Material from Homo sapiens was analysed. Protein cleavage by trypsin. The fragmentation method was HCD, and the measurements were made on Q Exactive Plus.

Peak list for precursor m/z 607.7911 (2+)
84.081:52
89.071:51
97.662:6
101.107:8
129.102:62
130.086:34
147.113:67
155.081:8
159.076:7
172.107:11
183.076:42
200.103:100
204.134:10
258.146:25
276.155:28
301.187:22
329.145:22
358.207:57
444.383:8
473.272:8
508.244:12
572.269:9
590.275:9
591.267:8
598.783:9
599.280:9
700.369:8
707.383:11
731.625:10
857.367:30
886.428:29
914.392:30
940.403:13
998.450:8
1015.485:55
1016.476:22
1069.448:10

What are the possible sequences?
1) AQEADRGEGPGK, 99%

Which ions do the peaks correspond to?
147.113 y1, 204.134 y2, 301.187 y3, 358.207 y4, 700.369 y7, 886.428 y9, 1015.485 y10, 508.244 y10(2+), 572.269 y11(2+), 200.103 b2, 329.145 b3, 857.367 b8, 914.392 b9, 129.102 y1-18, 130.086 y1-17, 998.450 y10-17, 183.076 b2-17, 172.107 a2, 598.783 p-18(2+), 599.280 p-17(2+), 155.081 internal GP, 84.081 imm. K-17, 101.107 imm. K

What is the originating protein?
Phosphatidylinositol 3,4,5-trisphosphate 5-phosphatase 1 (INPP5D, Q92835), residues 1065 to 1076.

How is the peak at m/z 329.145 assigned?
You are looking at b3 at m/z 329.145, which corresponds to the first 3 residues (AQE), charge 1+.

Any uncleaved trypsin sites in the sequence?
The peptide has 1, after R6.